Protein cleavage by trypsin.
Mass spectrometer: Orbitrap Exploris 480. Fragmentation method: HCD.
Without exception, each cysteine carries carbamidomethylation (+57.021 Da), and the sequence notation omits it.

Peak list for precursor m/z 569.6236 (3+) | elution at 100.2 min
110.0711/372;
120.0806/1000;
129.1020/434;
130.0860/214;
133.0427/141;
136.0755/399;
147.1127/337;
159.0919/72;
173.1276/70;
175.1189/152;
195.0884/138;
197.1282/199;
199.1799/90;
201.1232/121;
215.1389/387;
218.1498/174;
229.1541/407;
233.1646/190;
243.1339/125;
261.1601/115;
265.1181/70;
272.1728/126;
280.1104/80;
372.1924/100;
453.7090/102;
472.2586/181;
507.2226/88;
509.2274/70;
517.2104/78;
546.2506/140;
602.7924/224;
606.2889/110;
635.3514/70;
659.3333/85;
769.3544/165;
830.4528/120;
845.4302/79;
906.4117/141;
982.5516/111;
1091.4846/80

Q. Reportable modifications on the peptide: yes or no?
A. None to report.

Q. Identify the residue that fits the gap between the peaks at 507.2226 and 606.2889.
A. That is a gap of 99.0663, so it matches valine (V) (residue mass 99.0684).

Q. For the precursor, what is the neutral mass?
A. The m/z less the proton mass (1.00728), all multiplied by 3, is 1705.849 Da.

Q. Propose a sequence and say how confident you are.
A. ELFLLGQHYVCEAK
Confidence: 0.99

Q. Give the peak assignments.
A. 147.1127 -> y1, 218.1498 -> y2, 507.2226 -> y4, 606.2889 -> y5, 769.3544 -> y6, 906.4117 -> y7, 453.7090 -> y7++, 1091.4846 -> y9, 546.2506 -> y9++, 602.7924 -> y10++, 659.3333 -> y11++, 243.1339 -> b2, 129.1020 -> y1-H2O, 130.0860 -> y1-NH3, 201.1232 -> y2-NH3, 509.2274 -> y8-NH3++, 372.1924 -> b3-H2O, 215.1389 -> a2, 233.1646 -> internal-LF-CO, 261.1601 -> internal-LF, 110.0711 -> imm H, 120.0806 -> imm F, 133.0427 -> imm C(cam), 136.0755 -> imm Y

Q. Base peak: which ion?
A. The peak at m/z 120.0806 is assigned to imm F, which represents the immonium ion of phenylalanine.

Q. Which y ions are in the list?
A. y1, y2, y4, y5, y6, y7, y9, y10 and y11.

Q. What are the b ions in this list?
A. b2.